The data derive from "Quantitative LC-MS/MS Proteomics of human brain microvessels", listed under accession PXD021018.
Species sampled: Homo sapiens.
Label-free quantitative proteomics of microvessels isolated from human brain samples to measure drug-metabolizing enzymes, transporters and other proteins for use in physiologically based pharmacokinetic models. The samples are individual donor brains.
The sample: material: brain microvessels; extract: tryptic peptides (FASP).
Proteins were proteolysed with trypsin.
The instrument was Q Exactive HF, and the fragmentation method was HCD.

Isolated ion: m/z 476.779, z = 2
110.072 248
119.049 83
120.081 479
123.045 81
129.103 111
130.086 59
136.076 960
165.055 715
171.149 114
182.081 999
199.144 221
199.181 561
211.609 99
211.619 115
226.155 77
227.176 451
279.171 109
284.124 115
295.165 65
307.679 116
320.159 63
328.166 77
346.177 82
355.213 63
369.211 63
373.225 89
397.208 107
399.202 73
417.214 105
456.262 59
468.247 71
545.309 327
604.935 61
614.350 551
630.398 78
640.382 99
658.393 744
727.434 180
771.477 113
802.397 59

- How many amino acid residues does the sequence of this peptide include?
  Length: 8 residues.

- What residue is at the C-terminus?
  Tyrosine (Y)

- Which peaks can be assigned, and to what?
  {"120.081": "imm. F", "136.076": "imm. Y", "182.081": "y1", "199.181": "int IL-CO", "226.155": "b2", "227.176": "int IL", "295.165": "y2", "320.159": "int FTA", "328.166": "int PFT-H2O", "346.177": "int PFT", "355.213": "b3-H2O", "373.225": "b3", "417.214": "int PFTA", "456.262": "b4-H2O", "545.309": "b5", "630.398": "a6", "640.382": "b6-H2O", "658.393": "b6", "771.477": "b7"}

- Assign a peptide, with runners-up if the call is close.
  KPFTAILY (0.99)